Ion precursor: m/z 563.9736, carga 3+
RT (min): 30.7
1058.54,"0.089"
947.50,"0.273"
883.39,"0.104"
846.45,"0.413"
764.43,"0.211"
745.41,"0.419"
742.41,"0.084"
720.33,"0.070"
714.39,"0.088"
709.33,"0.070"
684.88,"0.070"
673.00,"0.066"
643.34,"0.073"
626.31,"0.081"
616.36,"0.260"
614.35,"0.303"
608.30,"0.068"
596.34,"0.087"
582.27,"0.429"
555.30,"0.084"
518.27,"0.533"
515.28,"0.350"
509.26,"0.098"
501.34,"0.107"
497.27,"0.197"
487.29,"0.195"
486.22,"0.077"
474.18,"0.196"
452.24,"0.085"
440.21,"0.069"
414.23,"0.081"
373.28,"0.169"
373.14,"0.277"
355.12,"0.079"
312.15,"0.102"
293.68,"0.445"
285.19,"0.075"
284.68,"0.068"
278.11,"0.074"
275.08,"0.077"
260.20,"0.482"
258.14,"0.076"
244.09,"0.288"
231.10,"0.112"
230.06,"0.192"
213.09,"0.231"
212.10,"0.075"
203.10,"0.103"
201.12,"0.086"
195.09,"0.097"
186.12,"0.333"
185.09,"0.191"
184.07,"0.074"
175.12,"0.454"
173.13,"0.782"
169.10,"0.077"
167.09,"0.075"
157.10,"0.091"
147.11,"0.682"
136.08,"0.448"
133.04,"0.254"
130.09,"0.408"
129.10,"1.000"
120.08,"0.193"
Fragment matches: 147.11 [y1 +K] | 260.20 [y2 +L] | 373.28 [y3 +I] | 501.34 [y4 +Q] | 616.36 [y5 +D] | 745.41 [y6 +E] | 846.45 [y7 +T] | 947.50 [y8 +T] | 157.10 [b2 +VG] | 285.19 [b3 +K] | 414.23 [b4 +E] | 515.28 [b5 +T] | 258.14 [b5 2+] | 614.35 [b6 +V] | 742.41 [b7 +Q] | 130.09 [y1-NH3] | 1058.54 [y9-NH3] | 497.27 [b5-H2O] | 596.34 [b6-H2O] | 129.10 [a2] | 487.29 [a5] | 173.13 [internal TV-CO] | 185.09 [internal TT-H2O] | 186.12 [internal GK] | 201.12 [internal TV] | 203.10 [internal TT] | 213.09 [internal ET-H2O] | 231.10 [internal ET] | 244.09 [internal DQ] | 355.12 [internal EDQ-H2O] | 373.14 [internal EDQ] | 474.18 [internal TEDQ] | 486.22 [internal EDQI]
Likeliest peptide: VGKETVQTTEDQILK picked at isotope +1, 0.90
Elemental formula: C72H125N19O27
Calculated mass: 1687.8992 Da
Intensity explained: 64%
Observed mass: 1688.899 Da (M+1 peak)

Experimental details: Sample organism: Homo sapiens. Conditions of this sample: clinical group: rheumatoid arthritis; material: CD56+ NK cells; treatment: tocilizumab; time: 4 months; method: LC-MS/MS Q Exactive. Proteolysis: trypsin. Method used for fragmentation: HCD.